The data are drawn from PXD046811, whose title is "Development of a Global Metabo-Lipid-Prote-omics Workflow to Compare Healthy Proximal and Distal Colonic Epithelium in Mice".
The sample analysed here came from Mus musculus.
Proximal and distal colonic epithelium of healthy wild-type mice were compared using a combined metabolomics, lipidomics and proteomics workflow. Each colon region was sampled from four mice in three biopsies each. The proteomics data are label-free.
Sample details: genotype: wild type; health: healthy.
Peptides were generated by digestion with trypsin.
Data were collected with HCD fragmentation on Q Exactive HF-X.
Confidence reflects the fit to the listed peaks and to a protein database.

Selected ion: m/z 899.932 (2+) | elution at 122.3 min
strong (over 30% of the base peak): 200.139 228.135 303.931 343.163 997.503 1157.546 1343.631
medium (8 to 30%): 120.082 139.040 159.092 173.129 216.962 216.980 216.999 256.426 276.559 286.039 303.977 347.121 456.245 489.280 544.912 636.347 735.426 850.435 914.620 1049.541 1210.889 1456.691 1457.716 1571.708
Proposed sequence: NLDLWC(+57.02)FDVFSLNR
Estimated confidence: very strong
PTMs: carbamidomethylation on C6
Calculated mass: 1797.8508 Da
Explained intensity: 66%
Bond coverage: 9 of 13
Protein match: Dual specificity calcium/calmodulin-dependent 3',5'-cyclic nucleotide phosphodiesterase 1B (Pde1b, Q01065)
Organism: Mus musculus
Residues the ladder does not order: N1-L2, S11-R14
Interpreted peaks: 120.08 [imm F]; 159.09 [imm W]; 200.14 [a2+]; 228.14 [b2+]; 343.16 [b3+]; 347.12 [int(WC(+57.02))]; 456.25 [b4+]; 489.28 [y4+]; 636.35 [y5+]; 735.43 [y6+]; 850.44 [y7+]; 997.50 [y8+]; 1157.55 [y9+]; 1343.63 [y10+]; 1456.69 [y11+]; 1571.71 [y12+]